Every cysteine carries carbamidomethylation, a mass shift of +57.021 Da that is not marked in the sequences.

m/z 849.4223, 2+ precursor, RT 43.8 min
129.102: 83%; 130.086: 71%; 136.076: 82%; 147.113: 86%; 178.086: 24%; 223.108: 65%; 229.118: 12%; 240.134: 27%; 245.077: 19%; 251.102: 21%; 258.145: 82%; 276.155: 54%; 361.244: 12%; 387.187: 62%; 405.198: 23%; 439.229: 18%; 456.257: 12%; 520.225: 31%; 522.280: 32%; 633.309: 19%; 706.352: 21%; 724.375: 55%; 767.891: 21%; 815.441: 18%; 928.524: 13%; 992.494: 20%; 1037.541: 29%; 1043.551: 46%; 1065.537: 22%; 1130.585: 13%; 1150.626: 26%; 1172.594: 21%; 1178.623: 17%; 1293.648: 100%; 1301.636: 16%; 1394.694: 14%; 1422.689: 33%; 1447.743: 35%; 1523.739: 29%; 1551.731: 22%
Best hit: YSPTTRPYVLDEEK - 0.99
PTMs: none | Calculated monoisotopic mass: 1696.8308 Da | Intensity explained: 84% | Cleavages seen: 8 of 13 | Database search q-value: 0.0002 | Source protein: Oligopeptide/dipeptide ABC transporter, periplasmic peptide-binding protein, putative (TDE_0985, Q73P15) | Organism: Treponema denticola | Stretches of unproven order: P3-R6, P7-V9
Annotation: [(129.102, "y1-H2O"), (130.086, "y1-NH3"), (136.076, "imm. Y"), (147.113, "y1"), (223.108, "a2"), (229.118, "internal-LD"), (245.077, "internal-DE"), (251.102, "b2"), (258.145, "y2-H2O"), (276.155, "y2"), (387.187, "y3-H2O"), (405.198, "y3"), (456.257, "internal-PTTR"), (520.225, "y4"), (633.309, "y5"), (706.352, "b6"), (724.375, "y12^2"), (767.891, "y13^2"), (992.494, "y8"), (1037.541, "a9"), (1065.537, "b9"), (1130.585, "y9-H2O"), (1150.626, "a10"), (1178.623, "b10"), (1293.648, "b11"), (1394.694, "a12"), (1422.689, "b12"), (1447.743, "y12"), (1523.739, "a13"), (1551.731, "b13")]

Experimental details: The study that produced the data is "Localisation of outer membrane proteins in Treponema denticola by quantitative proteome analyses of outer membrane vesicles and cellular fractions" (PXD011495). The sample was taken from Treponema denticola ATCC 35405. The sample: strain: ATCC 35405. Peptides were produced with trypsin as the protease. Acquisition instrument: Q Exactive.